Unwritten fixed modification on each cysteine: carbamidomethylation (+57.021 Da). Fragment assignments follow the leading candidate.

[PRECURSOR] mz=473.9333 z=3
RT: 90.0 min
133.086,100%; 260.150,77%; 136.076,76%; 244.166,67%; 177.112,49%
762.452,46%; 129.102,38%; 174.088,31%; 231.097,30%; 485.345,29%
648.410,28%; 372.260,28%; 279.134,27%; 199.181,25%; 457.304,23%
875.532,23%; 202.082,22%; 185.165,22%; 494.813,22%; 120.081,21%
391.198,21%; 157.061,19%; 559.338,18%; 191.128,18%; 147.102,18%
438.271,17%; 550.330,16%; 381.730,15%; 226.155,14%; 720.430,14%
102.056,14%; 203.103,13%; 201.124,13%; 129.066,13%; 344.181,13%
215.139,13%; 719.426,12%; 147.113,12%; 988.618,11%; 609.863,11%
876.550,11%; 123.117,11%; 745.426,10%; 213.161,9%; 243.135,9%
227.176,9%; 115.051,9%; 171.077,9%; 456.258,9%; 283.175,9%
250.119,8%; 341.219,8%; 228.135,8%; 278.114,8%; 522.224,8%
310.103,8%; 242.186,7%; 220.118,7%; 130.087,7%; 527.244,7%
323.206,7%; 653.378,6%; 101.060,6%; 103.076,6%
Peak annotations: 147.113 = y1, 244.166 = y2, 372.260 = y3, 485.345 = y4, 648.410 = y5, 762.452 = y6, 381.730 = y6++, 875.532 = y7, 438.271 = y7++, 988.618 = y8, 494.813 = y8++, 559.338 = y9++, 609.863 = y10++, 653.378 = y11++, 202.082 = b2, 129.102 = y1-H2O, 130.087 = y1-NH3, 226.155 = y2-H2O, 745.426 = y6-NH3, 550.330 = y9-H2O++, 527.244 = b5-H2O, 174.088 = a2, 341.219 = LLN internal, 344.181 = TEL internal, 391.198 = LNY internal, 102.056 = E immonium, 136.076 = Y immonium
Proposed peptide: NSTELLNYLKPK
Estimated probability: 99%
Molecular formula: C64H106N16O20 | Calculated mass: 1418.7769 Da | Precursor error: +0.8 ppm | Share of listed intensity explained: 48% | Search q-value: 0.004 | Source protein: m7GpppN-mRNA hydrolase (DCP2, P53550) | Observed mass: 1418.778 Da | Residues the ladder does not order: none

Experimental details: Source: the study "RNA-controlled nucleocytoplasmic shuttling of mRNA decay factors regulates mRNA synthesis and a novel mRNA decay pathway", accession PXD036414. In terms of species, the sample is from Saccharomyces cerevisiae. The sample: treatment: anti-FLAG pull-down (bait Xrn1-FLAG); extract: SDS-PAGE in-gel tryptic digest. The sample was digested using trypsin. Setup: Q Exactive, HCD.